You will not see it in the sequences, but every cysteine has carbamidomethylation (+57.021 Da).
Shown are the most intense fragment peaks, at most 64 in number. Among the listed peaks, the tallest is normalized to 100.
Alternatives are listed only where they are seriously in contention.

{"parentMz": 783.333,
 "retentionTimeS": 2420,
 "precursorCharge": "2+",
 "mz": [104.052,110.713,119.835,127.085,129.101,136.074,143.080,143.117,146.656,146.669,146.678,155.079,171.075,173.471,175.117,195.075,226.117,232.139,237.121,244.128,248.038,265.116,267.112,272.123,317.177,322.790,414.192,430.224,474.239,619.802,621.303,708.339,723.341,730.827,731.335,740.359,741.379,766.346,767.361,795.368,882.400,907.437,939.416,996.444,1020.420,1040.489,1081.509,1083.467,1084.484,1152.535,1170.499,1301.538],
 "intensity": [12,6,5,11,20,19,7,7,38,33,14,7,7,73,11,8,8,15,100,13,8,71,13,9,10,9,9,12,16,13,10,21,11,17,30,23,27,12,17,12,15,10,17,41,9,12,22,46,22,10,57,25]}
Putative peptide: TYMSSGGSSSFGGGAGR
P(correct): 99%
Chemical formula: C63H96N20O25S; Explained intensity: 46%; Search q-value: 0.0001; Source protein: Type I cytoskeletal 13-like protein (ROHU_035635, A0A498LA53); Order not shown by the fragments: T1-Y2, G12-A15
Identified fragments: 175.117 [y1] | 232.139 [y2] | 474.239 [y6] | 621.303 [y7] | 708.339 [y8] | 795.368 [y9] | 882.400 [y10] | 939.416 [y11] | 996.444 [y12] | 1083.467 [y13] | 1170.499 [y14] | 1301.538 [y15] | 265.116 [b2] | 237.121 [a2] | 104.052 [Imm-M] | 136.074 [Imm-Y]

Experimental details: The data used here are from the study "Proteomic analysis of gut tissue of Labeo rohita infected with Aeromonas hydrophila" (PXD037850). Taxon: Labeo rohita. The sample: material: intestine tissue; treatment: vehicle (PBS injection); time: 48 hours post infection. Protease used: trypsin. The mass spectrometer used was Orbitrap Fusion, with HCD as the fragmentation method.